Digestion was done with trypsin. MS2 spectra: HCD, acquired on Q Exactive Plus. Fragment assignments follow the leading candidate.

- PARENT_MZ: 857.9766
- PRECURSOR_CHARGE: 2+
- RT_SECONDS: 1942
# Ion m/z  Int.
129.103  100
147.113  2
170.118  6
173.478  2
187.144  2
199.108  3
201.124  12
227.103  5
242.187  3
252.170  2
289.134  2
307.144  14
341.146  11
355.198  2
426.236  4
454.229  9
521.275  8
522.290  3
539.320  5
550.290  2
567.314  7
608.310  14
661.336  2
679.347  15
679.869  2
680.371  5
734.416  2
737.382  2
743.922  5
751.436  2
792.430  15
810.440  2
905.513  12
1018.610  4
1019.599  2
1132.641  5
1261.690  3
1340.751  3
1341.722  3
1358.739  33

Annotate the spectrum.
147.113 is y1, 307.144 is y2, 521.275 is y3, 608.310 is y4, 679.347 is y5, 792.430 is y6, 905.513 is y7, 1018.610 is y8, 1132.641 is y9, 1261.690 is y10, 1358.739 is y11, 679.869 is y11^2, 743.922 is y12^2, 810.440 is b7, 129.103 is y1-H2O, 289.134 is y2-H2O, 661.336 is y5-H2O, 1341.722 is y11-NH3, 201.124 is a2, 199.108 is internal PE-CO, 227.103 is internal PE, 242.187 is internal LK, 341.146 is internal PEN, 355.198 is internal KPE, 454.229 is internal PENL, 567.314 is internal PENLL

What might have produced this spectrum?
DLKPENLLLASK(+86.04)C(+57.02)K (confidence 0.90)

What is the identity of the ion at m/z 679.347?
The peak at m/z 679.347 is y5: the last 5 residues (ASKCK), charge 1+.

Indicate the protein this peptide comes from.
Calcium/calmodulin-dependent protein kinase type II subunit beta (Camk2b, P28652), residues 136 to 149 (shared; other genes: 1).

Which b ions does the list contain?
b7.

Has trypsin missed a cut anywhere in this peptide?
None.